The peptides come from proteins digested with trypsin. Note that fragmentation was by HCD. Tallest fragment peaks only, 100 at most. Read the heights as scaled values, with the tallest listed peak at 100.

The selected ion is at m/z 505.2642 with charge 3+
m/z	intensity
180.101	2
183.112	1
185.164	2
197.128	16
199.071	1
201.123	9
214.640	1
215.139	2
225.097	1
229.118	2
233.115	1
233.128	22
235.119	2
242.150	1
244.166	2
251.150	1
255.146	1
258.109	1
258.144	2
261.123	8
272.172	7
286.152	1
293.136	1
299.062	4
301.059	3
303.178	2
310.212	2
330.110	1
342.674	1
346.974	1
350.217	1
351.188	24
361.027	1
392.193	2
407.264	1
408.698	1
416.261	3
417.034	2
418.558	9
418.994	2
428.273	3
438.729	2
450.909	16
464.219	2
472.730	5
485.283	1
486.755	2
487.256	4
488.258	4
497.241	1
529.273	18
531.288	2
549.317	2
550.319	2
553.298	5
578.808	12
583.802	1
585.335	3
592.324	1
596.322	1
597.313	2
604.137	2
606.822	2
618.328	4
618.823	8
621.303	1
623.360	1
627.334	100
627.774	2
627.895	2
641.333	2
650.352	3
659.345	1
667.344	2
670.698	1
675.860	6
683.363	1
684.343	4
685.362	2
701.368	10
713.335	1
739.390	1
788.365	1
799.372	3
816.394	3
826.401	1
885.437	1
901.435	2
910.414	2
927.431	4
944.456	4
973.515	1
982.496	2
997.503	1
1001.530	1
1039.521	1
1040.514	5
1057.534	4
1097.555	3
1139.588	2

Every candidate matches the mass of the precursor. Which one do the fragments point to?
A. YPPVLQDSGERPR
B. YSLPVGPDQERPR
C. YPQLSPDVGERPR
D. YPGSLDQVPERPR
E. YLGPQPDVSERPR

A = YPPVLQDSGERPR.

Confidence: firm, 99%
Interpreted peaks: 272.172 y2, 428.273 y3, 214.640 y3²⁺, 701.368 y6, 351.188 y6²⁺, 816.394 y7, 408.698 y7²⁺, 944.456 y8, 472.730 y8²⁺, 1057.534 y9, 529.273 y9²⁺, 578.808 y10²⁺, 627.334 y11²⁺, 418.558 y11³⁺, 675.860 y12²⁺, 450.909 y12³⁺, 261.123 b2, 255.146 y2-NH3, 596.322 y5-H2O, 597.313 y5-NH3, 683.363 y6-H2O, 684.343 y6-NH3, 342.674 y6-NH3²⁺, 799.372 y7-NH3, 927.431 y8-NH3, 464.219 y8-NH3²⁺, 1039.521 y9-H2O, 1040.514 y9-NH3, 1139.588 y10-NH3, 618.328 y11-H2O²⁺, 618.823 y11-NH3²⁺, 667.344 y12-NH3²⁺, 233.128 a2, 197.128 PV internal, 242.150 LQ internal, 286.152 ER internal, 310.212 PVL internal, 407.264 PPVL internal, 553.298 PVLQD internal, 650.352 PPVLQD internal